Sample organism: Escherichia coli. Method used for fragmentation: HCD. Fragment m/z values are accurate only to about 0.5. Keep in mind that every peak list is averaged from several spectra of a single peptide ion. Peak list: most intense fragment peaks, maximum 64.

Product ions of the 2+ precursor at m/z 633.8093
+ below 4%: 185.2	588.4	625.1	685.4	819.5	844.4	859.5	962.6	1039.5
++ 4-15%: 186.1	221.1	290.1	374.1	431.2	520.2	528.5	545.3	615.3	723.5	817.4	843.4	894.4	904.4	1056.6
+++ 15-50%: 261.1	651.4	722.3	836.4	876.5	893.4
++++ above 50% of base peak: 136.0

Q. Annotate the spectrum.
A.
- imm Y, 136.0
- y8, 893.4
- y2, 261.1
- y6, 722.3
- y7, 836.4
- y5, 651.4
- y8-NH3, 876.5
- b3, 374.1
- b8, 843.4
- y4-NH3, 520.2
- y8 13C, 894.4
- b4, 431.2
- y6 13C, 723.5
- y9, 1056.6
- b5, 545.3
- y7-NH3, 819.5
- b8 13C, 844.4
- y9-NH3, 1039.5

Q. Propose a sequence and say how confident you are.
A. Q[-17.0265]VYGNANLYNK (confident, 99%)

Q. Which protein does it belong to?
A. Potassium binding protein Kbp (kbp, P0ADE6), residues 113 to 123.

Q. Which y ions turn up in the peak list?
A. y2, y5, y6, y7, y8 and y9.